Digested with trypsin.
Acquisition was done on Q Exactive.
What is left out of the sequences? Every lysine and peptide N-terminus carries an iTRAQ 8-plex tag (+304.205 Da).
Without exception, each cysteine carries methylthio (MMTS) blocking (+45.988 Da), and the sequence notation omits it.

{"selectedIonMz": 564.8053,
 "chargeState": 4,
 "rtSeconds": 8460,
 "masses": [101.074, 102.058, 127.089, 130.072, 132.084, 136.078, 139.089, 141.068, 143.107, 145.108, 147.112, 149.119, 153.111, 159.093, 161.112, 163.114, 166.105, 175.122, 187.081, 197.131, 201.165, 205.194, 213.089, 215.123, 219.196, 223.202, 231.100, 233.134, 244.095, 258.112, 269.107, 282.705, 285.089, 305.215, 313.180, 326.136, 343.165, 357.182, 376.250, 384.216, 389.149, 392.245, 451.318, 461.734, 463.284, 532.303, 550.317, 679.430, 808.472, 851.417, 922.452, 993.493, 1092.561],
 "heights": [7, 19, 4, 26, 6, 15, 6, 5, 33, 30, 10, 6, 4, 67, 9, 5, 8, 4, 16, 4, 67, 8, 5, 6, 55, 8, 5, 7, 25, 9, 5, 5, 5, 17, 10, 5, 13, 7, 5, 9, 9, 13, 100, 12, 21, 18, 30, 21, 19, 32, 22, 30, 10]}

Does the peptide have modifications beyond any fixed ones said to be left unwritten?
No modifications to list.

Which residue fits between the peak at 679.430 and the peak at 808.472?
The gap comes to 129.042. The residue that fits is glutamate (E), residue mass 129.043.

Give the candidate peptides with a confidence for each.
SASWDAAVQDIEDLK
Assignment confidence: almost certain, 99%
Lower-ranked matches: none in contention

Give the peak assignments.
- 159.093: imm. W
- 244.095: int(QD)
- 282.705: y2²⁺
- 305.215: intact tag
- 389.149: int(SWD)
- 392.245: b1
- 451.318: y1
- 463.284: b2
- 532.303: b3-H2O
- 550.317: b3
- 679.430: y3
- 808.472: y4
- 851.417: b5
- 922.452: b6
- 993.493: b7
- 1092.561: b8

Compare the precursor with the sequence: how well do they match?
A theoretical m/z of 564.8047 puts the error at +1.1 ppm.

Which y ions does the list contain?
y1, y2, y3 and y4.

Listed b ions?
b1, b2, b3, b5, b6, b7 and b8.

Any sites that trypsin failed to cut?
No, none.